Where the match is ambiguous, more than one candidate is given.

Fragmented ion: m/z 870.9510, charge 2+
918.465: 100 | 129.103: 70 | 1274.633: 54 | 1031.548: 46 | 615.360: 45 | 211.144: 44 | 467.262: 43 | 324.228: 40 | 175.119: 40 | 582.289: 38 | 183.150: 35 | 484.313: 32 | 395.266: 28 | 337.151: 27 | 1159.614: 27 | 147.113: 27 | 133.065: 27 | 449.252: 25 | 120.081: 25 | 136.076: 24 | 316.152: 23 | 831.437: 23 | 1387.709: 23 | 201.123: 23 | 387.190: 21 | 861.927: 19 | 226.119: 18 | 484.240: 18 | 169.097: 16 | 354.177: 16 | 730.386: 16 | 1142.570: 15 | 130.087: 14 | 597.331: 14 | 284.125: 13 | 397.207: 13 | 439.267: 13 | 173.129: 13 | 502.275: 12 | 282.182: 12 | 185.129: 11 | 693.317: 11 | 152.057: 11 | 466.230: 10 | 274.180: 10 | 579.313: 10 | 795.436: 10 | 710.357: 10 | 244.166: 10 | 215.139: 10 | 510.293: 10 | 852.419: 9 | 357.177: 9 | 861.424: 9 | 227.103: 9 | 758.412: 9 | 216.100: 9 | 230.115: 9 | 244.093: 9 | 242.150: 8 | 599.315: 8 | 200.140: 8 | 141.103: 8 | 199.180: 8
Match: [-17.0265]-QNKLDQISTDLNNVR
Match confidence: very high, 99%
Other contenders: none
Modified residues: cyclisation to pyroglutamate on the N-terminus | Calculated mass: 1739.8802 Da | Matched intensity: 49% | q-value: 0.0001 | Source protein: Oligomycin sensitivity conferral protein (atp-3, Q7JNG1) | Position in protein: 66-80 | Taxon: Caenorhabditis elegans | Residues whose order the peaks leave open: Q1-N2, N12-V14
Peaks accounted for: [(175.119, "y1+"), (502.275, "y4+"), (615.360, "y5+"), (730.386, "y6+"), (831.437, "y7+"), (918.465, "y8+"), (1031.548, "y9+"), (1159.614, "y10+"), (1274.633, "y11+"), (1387.709, "y12+"), (758.412, "y13++"), (354.177, "b3+"), (467.262, "b4+"), (582.289, "b5+"), (710.357, "b6+"), (1142.570, "y10-NH3+"), (337.151, "b3-NH3+"), (449.252, "b4-H2O+"), (693.317, "b6-NH3+"), (439.267, "a4+"), (173.129, "IS-CO internal"), (201.123, "IS internal"), (216.100, "DQ-CO internal"), (242.150, "QI internal"), (244.093, "DQ internal"), (357.177, "LDQ internal")]

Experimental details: Species in the dataset: Caenorhabditis elegans and Homo sapiens. Enzyme used for proteolysis: trypsin. Note that the data were acquired on Q Exactive HF with HCD fragmentation.